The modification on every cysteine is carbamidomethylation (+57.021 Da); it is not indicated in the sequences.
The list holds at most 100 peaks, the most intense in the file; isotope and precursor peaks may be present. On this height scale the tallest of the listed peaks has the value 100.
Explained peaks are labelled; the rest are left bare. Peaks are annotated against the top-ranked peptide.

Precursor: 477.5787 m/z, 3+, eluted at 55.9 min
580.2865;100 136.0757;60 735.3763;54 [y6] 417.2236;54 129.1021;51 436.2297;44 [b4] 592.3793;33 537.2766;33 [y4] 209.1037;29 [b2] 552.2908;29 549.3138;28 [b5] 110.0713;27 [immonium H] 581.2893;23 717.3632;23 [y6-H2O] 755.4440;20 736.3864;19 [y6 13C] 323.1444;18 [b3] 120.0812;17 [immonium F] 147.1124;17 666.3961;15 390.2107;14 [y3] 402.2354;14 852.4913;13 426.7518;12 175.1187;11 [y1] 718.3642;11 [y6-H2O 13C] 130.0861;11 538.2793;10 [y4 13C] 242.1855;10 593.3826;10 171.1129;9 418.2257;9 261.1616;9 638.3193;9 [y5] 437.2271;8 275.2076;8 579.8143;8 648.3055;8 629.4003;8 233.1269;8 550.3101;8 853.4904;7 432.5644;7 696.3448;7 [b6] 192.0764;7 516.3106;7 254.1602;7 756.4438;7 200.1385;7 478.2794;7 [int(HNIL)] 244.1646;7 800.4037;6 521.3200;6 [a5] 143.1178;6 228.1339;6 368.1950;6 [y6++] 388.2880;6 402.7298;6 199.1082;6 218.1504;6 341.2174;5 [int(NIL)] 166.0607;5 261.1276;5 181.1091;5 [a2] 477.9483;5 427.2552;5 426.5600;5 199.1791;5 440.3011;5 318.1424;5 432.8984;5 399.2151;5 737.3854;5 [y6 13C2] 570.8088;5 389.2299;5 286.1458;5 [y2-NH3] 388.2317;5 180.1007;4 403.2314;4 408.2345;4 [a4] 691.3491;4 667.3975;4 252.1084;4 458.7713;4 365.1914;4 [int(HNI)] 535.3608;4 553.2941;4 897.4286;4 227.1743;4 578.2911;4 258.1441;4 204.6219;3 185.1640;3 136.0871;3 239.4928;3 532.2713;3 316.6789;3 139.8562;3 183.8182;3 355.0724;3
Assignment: AHNILM[Oxidation]PTFSQR (prob. 99%)
Mods: oxidation on M6; Theoretical neutral mass: 1429.7136 Da; Mass error: +0.5 ppm; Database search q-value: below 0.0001; Source protein: Bifunctional cytochrome P450/NADPH--P450 reductase (BATR1942_01195, A0ABN3Z921); Protein positions: 101-112; Species: Bacillus atrophaeus
Likely interfering peptide: RPYYPYGFLKK/3 at m/z 477.93, with y1 at 147.1124 | b2 at 254.1602 | y2 at 275.2076 | y3 at 388.2880 | b3 at 417.2236 | y4 at 535.3608 | b4 at 580.2865 | y5 at 592.3793 | y6 at 755.4440 | y7 at 852.4913 | b7 at 897.4286

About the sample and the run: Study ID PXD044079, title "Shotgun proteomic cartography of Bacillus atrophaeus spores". Sample species: Bacillus atrophaeus ATCC 9372. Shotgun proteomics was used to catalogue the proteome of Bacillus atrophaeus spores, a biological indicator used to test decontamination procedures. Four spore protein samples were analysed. Experimental condition: strain: ATCC 9372; material: spores; extract: SDS-PAGE single band, trypsin digest. Protease: trypsin. The instrument was Q Exactive HF.